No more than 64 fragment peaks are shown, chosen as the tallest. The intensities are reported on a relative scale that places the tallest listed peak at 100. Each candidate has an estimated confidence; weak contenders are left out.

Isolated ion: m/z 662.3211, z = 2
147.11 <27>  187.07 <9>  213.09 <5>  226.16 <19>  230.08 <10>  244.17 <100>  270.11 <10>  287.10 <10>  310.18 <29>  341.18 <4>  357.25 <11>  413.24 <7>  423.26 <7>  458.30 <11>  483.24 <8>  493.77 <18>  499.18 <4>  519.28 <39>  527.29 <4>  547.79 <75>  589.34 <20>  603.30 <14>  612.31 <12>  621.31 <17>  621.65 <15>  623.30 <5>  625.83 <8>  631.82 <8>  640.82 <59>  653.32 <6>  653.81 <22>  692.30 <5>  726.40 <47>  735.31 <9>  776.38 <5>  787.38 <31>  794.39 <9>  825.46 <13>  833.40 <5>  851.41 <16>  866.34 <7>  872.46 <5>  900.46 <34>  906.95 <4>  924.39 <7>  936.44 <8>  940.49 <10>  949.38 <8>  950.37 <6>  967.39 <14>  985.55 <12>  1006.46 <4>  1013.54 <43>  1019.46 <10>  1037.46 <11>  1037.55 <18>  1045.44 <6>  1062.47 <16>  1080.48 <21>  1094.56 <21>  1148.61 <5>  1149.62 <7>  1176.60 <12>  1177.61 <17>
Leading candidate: (+43.01)-GEGPDVHMTLPK (0.85)
Modifications: carbamylation on the N-terminus
Molecular formula: C56H90N16O19S
Precursor error: -0.9 ppm
Bonds covered: 11 of 11
Precursor neutral mass: 1322.628 Da
Order taken from the database: none
Peak assignments: 147.11 -> y1 | 187.07 -> EG internal | 213.09 -> PD internal | 226.16 -> y2-H2O | 230.08 -> b2 | 244.17 -> y2 | 270.11 -> GPD internal | 287.10 -> b3 | 357.25 -> y3 | 413.24 -> y7++ | 458.30 -> y4 | 483.24 -> HMTL internal | 499.18 -> b5 | 519.28 -> y9++ | 547.79 -> y10++ | 589.34 -> y5 | 603.30 -> y11-H2O++ | 612.31 -> y11++ | 653.32 -> precursor-H2O++ | 653.81 -> precursor-NH3++ | 726.40 -> y6 | 735.31 -> b7 | 825.46 -> y7 | 866.34 -> b8 | 940.49 -> y8 | 949.38 -> b9-H2O | 967.39 -> b9 | 1037.55 -> y9 | 1062.47 -> b10-H2O | 1080.48 -> b10 | 1094.56 -> y10

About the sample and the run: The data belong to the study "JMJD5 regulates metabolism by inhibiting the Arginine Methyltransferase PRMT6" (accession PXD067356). The study's record names Homo sapiens and Mus musculus. Sample conditions: genotype: JMJD5 wild type. Protease used: trypsin. Which instrument and fragmentation? Orbitrap Fusion Lumos and HCD.